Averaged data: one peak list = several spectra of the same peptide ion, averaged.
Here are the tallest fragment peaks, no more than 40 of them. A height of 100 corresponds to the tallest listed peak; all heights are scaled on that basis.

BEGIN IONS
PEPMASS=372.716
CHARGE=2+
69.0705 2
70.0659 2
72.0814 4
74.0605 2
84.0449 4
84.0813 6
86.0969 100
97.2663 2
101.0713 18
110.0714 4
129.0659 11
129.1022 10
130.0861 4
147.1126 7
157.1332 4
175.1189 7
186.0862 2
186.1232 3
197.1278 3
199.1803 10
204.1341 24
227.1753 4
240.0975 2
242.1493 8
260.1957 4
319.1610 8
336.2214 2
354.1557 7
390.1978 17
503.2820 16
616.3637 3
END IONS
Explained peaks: [(84.0813, "immonium K-NH3"), (86.0969, "immonium L/I"), (101.0713, "a2+"), (129.0659, "b2+"), (129.1022, "y1-H2O+"), (130.0861, "y1-NH3+"), (147.1126, "y1+"), (186.1232, "y2-H2O+"), (199.1803, "internal IL-CO"), (204.1341, "y2+"), (227.1753, "internal IL"), (242.1493, "b3+"), (319.1610, "y3+"), (390.1978, "y4+"), (503.2820, "y5+"), (616.3637, "y6+")]
Sequence: GAILADGK
ID confidence: 99%
Modifications: none | Chemical formula: C32H57N9O11 | Theoretical neutral mass: 743.4178 Da | Intensity explained: 83%

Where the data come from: The specimen is from Escherichia coli. MS2 fragmentation method: HCD.